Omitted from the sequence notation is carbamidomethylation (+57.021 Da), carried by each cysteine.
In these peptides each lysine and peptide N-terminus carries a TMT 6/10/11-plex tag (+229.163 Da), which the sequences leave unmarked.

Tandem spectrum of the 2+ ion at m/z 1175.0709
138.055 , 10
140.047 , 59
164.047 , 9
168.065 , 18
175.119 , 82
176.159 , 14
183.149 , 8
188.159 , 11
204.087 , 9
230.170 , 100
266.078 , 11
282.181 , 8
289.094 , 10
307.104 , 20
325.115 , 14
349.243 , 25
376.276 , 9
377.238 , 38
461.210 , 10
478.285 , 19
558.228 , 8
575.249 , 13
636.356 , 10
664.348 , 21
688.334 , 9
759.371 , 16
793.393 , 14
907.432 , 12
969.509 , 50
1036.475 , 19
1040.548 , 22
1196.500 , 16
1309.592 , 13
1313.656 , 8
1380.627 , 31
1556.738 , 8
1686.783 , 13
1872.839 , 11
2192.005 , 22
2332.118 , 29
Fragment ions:
175.119: y1+
461.210: y4+
575.249: y5+
688.334: y6+
759.371: y7+
969.509: y9+
1040.548: y10+
1313.656: y12+
1556.738: y14+
377.238: b1+
478.285: b2+
664.348: b4+
793.393: b5+
907.432: b6+
1036.475: b7+
1196.500: b8+
1309.592: b9+
1380.627: b10+
558.228: y5-NH3+
349.243: a1+
636.356: a4+
282.181: internal-LAP
230.170: tag ion
Sequence: FTGEENECLAPIALNNGDR (high)
Modifications: only the fixed ones | Elemental formula: C96[13C]4H158N27[15N]O35S | Calculated monoisotopic mass: 2348.1270 Da | Precursor error: +0.1 ppm | Explained intensity: 66% | Bonds covered: 14 of 18 | Organism: Nematostella vectensis

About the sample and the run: The origin of the sample is Nematostella vectensis. Sample conditions: material: decellularized mesoglea (extracellular matrix). Cleavage enzyme: trypsin. Acquisition instrument: Q Exactive.